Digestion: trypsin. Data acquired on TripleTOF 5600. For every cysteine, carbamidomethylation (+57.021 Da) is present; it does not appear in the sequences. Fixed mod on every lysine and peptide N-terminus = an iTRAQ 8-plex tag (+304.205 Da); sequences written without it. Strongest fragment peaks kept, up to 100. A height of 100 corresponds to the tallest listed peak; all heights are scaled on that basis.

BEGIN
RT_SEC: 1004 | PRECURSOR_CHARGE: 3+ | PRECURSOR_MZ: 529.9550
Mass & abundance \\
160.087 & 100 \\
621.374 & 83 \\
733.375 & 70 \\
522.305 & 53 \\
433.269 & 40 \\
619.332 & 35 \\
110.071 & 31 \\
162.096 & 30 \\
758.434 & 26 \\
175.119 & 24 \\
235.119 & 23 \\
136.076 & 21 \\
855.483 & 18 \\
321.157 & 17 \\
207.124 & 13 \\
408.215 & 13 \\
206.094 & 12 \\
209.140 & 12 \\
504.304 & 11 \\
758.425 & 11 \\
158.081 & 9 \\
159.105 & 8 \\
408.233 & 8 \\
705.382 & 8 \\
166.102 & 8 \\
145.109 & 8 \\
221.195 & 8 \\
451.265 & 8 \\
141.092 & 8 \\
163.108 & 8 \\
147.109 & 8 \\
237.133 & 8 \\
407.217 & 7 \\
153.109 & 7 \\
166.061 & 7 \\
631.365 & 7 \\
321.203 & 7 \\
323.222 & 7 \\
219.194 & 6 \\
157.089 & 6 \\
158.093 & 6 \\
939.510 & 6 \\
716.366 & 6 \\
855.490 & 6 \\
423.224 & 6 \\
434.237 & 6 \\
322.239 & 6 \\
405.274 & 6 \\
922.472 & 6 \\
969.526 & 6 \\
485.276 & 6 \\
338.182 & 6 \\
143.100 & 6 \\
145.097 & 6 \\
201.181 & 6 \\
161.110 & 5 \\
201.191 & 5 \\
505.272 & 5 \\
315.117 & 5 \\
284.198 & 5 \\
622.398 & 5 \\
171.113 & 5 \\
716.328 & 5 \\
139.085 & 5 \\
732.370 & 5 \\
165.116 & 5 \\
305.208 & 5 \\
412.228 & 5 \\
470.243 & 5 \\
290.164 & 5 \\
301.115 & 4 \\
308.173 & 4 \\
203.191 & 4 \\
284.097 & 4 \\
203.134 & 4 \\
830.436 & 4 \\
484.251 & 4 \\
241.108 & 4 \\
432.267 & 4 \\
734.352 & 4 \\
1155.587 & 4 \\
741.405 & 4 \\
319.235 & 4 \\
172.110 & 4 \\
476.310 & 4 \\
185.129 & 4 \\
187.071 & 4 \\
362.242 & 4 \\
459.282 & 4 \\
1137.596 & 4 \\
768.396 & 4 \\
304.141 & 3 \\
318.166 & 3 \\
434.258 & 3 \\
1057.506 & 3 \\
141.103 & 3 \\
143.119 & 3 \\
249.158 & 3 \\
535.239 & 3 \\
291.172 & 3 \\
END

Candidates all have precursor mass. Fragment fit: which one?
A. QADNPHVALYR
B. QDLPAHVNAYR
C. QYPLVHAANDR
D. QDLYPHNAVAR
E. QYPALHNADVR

A, peptide QADNPHVALYR. b and y ions matched: 17 for A, 6 for B, 3 for C, 3 for D and 3 for E.

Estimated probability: 99%
Ions assigned:
175.119: y1
338.182: y2
451.265: y3
522.305: y4
621.374: y5
758.434: y6
855.483: y7
969.526: y8
485.276: y8(2+)
1155.587: y10
433.269: b1
504.304: b2
619.332: b3
733.375: b4
830.436: b5
484.251: b6(2+)
1137.596: b8
158.093: y1-17
321.157: y2-17
434.237: y3-17
505.272: y4-17
741.405: y6-17
405.274: a1
476.310: a2
705.382: a4
143.119: VA-28 internal
171.113: VA internal
185.129: AL internal
187.071: AD internal
207.124: PH-28 internal
209.140: HV-28 internal
235.119: PH internal
237.133: HV internal
284.198: VAL internal
301.115: ADN internal
308.173: HVA internal
110.071: immonium H
136.076: immonium Y